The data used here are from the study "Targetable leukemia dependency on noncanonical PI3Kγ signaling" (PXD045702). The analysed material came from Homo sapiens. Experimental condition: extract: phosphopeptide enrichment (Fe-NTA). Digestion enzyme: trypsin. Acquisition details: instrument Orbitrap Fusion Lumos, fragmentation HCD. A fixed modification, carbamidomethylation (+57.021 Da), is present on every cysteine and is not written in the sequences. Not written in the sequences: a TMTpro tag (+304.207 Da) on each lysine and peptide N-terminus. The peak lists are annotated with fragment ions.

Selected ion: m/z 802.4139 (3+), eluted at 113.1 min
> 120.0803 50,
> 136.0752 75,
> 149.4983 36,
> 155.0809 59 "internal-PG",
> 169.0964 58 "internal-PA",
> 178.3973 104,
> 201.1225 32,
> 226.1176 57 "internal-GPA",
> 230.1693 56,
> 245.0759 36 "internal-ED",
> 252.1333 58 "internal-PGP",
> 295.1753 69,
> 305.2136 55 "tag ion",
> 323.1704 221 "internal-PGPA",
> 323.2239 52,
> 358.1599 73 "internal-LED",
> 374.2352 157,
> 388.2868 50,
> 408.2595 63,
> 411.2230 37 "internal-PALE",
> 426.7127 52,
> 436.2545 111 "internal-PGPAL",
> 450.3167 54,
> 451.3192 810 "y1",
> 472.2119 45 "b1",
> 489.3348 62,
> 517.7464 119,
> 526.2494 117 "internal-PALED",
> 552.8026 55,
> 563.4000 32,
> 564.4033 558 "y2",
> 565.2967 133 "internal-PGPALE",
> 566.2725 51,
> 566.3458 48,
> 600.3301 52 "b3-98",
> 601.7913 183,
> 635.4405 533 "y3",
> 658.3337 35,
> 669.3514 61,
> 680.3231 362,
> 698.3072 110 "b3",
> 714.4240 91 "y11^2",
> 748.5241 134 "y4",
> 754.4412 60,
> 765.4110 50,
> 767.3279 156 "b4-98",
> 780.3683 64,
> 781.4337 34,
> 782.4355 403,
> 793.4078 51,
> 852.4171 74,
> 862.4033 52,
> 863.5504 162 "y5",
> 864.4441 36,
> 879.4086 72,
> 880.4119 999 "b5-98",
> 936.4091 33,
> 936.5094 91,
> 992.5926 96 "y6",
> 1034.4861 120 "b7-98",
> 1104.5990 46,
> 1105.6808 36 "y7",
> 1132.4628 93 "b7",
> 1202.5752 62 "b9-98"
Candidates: {"S(+79.97)PES(+79.97)LPGPALEDIAIK": "99%"}
Modifications: phosphorylation on S1 and phosphorylation on S4; Chemical formula: C89[13C]14H173N19[15N]4O37P2; Mass error: +0.4 ppm; Intensity explained: 63%; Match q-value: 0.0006; Taxon: Homo sapiens; Observed mass: 2404.220 Da